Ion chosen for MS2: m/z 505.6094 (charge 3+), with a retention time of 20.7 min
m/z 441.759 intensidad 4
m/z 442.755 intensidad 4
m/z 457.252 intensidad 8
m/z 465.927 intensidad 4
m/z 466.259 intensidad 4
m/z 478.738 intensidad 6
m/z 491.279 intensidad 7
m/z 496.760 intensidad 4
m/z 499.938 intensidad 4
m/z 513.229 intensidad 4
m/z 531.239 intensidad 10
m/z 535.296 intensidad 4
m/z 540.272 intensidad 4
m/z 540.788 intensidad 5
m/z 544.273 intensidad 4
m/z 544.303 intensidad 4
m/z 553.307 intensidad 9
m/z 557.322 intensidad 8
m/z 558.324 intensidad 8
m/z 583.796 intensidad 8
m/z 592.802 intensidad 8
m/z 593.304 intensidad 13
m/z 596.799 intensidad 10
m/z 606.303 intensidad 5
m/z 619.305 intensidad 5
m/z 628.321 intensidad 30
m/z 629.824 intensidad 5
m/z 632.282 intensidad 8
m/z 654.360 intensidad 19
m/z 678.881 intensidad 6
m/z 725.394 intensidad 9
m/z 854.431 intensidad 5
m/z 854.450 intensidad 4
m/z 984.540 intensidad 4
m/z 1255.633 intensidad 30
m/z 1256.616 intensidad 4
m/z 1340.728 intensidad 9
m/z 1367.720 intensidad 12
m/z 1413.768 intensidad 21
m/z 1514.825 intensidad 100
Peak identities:
557.322 y10++
678.881 y12++
1413.768 y13+
531.239 b5+
632.282 b6+
478.738 b9++
592.802 b11++
1255.633 b12+
628.321 b12++
513.229 b5-H2O+
583.796 b11-H2O++
619.305 b12-H2O++
499.938 p-NH3+++
1514.825 p+
Possible sequences:
1) TGDKETPARLDAIK	0.99
Explained intensity: 59%; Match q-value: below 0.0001; Measured neutral mass: 1513.806 Da

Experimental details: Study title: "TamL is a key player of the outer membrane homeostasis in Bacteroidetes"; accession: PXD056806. In terms of species, the sample is from Flavobacterium johnsoniae. Sample conditions: medium: CYE medium. The digestion used trypsin. Recorded on timsTOF Pro.